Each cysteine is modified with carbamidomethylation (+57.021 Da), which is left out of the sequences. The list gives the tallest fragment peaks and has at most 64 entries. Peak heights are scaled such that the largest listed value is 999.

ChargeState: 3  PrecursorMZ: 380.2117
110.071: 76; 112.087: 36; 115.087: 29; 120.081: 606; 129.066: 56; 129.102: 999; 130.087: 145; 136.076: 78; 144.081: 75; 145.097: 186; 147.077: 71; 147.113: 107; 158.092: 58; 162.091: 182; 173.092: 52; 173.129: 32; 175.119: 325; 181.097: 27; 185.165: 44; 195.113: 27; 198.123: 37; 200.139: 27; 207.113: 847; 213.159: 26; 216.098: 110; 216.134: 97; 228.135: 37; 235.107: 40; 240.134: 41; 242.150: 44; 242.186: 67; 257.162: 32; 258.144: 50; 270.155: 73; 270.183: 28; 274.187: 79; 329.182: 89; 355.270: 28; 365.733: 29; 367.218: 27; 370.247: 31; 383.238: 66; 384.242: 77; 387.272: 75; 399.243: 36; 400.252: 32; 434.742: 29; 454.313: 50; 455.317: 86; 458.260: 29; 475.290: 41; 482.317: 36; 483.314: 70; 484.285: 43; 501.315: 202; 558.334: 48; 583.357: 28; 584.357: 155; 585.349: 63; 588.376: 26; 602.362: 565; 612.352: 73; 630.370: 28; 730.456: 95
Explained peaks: y1 +R at 175.119 | y2 +V at 274.187 | y3 +L at 387.272 | y4 +N at 501.315 | y5 +T at 602.362 | y6 +K at 730.456 | y6^2 at 365.733 | b2 +SF at 235.107 | y1-17 at 158.092 | y2-17 at 257.162 | y3-17 at 370.247 | y4-17 at 484.285 | y5-18 at 584.357 | a2 at 207.113 | internal LV-28 at 185.165 | internal SK-18 at 198.123 | internal NL-28 at 200.139 | internal LV at 213.159 | internal TN at 216.098 | internal SK at 216.134 | internal NL at 228.135 | internal TNL at 329.182 | imm(R-17) at 112.087 | imm(F) at 120.081
Sequences that fit:
1. SFSSKTNLVR, 99%
Modified residues: none; Molecular formula: C49H83N15O16; Precursor mass error: -0.8 ppm; Bond coverage: 7 of 9

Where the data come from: Sample conditions: run type: standard. Spectra were acquired by HCD fragmentation. Material: synthetic peptides.